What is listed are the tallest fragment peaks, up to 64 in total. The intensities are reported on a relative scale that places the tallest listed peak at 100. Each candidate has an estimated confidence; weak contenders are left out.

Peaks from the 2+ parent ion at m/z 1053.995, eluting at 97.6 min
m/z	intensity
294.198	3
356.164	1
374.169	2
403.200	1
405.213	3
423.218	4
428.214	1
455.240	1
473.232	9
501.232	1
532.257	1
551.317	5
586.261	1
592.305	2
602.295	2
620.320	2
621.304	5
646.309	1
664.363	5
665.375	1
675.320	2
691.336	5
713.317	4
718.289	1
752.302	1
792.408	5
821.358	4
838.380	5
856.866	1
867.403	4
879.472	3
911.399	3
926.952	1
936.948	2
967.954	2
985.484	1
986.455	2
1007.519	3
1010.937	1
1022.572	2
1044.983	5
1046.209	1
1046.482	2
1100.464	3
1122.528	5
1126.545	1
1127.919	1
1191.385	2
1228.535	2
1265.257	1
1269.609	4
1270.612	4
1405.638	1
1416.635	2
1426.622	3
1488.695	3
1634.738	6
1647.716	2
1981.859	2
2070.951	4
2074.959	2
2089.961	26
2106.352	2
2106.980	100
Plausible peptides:
* ATSNVFAM[Oxidation]FDQSQIQEFK (confidence 0.99)
Modified residues: oxidation on M8
Formula: C93H139N23O31S
Theoretical neutral mass: 2105.9728 Da
Explained intensity: 65%
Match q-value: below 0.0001
Neutral mass: 2105.975 Da
Order not shown by the fragments: A1-T2, S3-N4, F6-A7, I14-Q15, E16-K18
Assigned peaks: b4 (374.17), y3-H2O (405.21), y3 (423.22), b5 (473.23), b6-H2O (602.30), y5 (664.36), b7 (691.34), y6 (792.41), b8-NH3 (821.36), b8 (838.38), y14²⁺ (867.40), y7 (879.47), y16²⁺ (967.95), y8 (1007.52), parent-H2O²⁺ (1044.98), b10 (1100.46), y9 (1122.53), b11 (1228.54), y10 (1269.61), y10+i (1270.61), y11 (1416.64), b13-NH3 (1426.62), y13 (1634.74), parent (2106.98)

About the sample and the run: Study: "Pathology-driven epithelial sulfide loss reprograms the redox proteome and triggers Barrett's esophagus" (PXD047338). The origin of the sample is Homo sapiens. Proteins were proteolysed with trypsin. Tandem mass spectra were obtained on timsTOF Pro 2.